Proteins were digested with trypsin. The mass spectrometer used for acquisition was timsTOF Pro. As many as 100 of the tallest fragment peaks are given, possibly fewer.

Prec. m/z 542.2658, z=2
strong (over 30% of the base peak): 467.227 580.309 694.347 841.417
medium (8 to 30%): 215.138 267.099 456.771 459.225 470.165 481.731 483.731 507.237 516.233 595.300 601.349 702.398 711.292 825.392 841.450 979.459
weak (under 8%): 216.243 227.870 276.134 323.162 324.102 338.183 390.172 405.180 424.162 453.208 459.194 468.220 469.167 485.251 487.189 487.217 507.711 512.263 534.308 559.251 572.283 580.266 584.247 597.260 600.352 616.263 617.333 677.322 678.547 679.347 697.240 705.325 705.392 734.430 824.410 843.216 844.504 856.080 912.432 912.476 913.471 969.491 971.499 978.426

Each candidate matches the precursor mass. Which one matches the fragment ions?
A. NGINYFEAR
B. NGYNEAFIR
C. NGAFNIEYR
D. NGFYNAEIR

Choose C, NGAFNIEYR.

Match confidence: 0.99
Fragment assignments:
  276.134 int. GAF
  338.183 y2
  390.172 b4
  467.227 y3
  485.251 y8^2
  487.189 b5-17
  580.309 y4
  677.322 y5-17
  694.347 y5
  824.410 y6-17
  841.417 y6
  912.476 y7
  969.491 y8